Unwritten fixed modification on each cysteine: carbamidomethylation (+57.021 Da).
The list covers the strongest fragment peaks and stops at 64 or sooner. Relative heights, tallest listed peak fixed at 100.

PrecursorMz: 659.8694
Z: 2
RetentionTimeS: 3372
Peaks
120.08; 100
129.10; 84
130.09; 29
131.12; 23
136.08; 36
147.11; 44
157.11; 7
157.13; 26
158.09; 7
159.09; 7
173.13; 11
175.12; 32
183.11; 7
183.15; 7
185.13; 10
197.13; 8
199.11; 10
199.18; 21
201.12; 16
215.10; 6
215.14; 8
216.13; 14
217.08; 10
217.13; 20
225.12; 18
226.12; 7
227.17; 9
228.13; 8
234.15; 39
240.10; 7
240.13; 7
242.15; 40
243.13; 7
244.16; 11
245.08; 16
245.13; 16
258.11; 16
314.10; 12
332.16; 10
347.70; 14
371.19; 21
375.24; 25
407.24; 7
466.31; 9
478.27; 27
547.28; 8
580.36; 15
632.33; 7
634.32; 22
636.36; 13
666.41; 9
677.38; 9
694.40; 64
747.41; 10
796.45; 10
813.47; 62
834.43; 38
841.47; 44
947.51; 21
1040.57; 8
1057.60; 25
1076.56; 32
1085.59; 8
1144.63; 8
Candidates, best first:
* RPLVNNFPFSK (0.99)
Monoisotopic mass: 1317.7194 Da; Error: +3.7 ppm; Bond coverage: 6 of 10; From protein: Conserved domain protein (TDE_1232, Q73NC3); Organism: Treponema denticola; Neutral mass: 1317.724 Da; Stretches of unproven order: R1-V4, P8-F9
Interpreted peaks:
147.11	y1
234.15	y2
478.27	y4
466.31	b4
580.36	b5
694.40	b6
347.70	b6²⁺
841.47	b7
1085.59	b9
129.10	y1-H2O
130.09	y1-NH3
216.13	y2-H2O
677.38	b6-NH3
666.41	a6
813.47	a7
1057.60	a9
332.16	internal PFS
120.08	F immonium

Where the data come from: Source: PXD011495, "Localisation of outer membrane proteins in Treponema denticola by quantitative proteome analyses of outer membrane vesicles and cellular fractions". Biological source: Treponema denticola ATCC 35405. Conditions of this sample: strain: ATCC 35405. Digestion enzyme: trypsin. Instrument: Q Exactive.